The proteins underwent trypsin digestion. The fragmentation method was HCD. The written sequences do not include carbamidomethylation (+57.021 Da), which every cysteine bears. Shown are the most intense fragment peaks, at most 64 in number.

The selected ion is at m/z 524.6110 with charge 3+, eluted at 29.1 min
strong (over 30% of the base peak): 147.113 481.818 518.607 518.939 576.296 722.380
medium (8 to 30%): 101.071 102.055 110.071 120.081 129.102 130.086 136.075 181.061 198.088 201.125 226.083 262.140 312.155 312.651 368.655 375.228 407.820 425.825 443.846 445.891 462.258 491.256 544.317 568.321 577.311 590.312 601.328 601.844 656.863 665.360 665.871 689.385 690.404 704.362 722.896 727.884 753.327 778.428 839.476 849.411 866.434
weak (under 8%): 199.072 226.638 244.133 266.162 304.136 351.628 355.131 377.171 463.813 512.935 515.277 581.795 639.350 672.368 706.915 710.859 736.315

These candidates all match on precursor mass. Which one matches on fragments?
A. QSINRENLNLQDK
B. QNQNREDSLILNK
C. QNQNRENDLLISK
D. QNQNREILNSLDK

Candidate D, QNQNREILNSLDK. Matched fragment ions of the b and y series: 3 for A, 5 for B, 5 for C and 10 for D.

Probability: 99%
Peak assignments: 101.071 -> a1 | 102.055 -> imm E | 129.102 -> y1-H2O | 130.086 -> y1-NH3 | 147.113 -> y1 | 201.125 -> internal SL | 226.083 -> b2-NH3 | 244.133 -> y2-H2O | 262.140 -> y2 | 312.155 -> b5-H2O(2+) | 312.651 -> b5-NH3(2+) | 375.228 -> y3 | 377.171 -> b6-NH3(2+) | 462.258 -> y4 | 518.607 -> prec-H2O(3+) | 518.939 -> prec-NH3(3+) | 544.317 -> y9(2+) | 576.296 -> y5 | 601.328 -> y10(2+) | 665.360 -> y11(2+) | 672.368 -> y6-NH3 | 689.385 -> y6 | 704.362 -> b12-H2O(2+) | 722.380 -> y12(2+) | 753.327 -> b6-NH3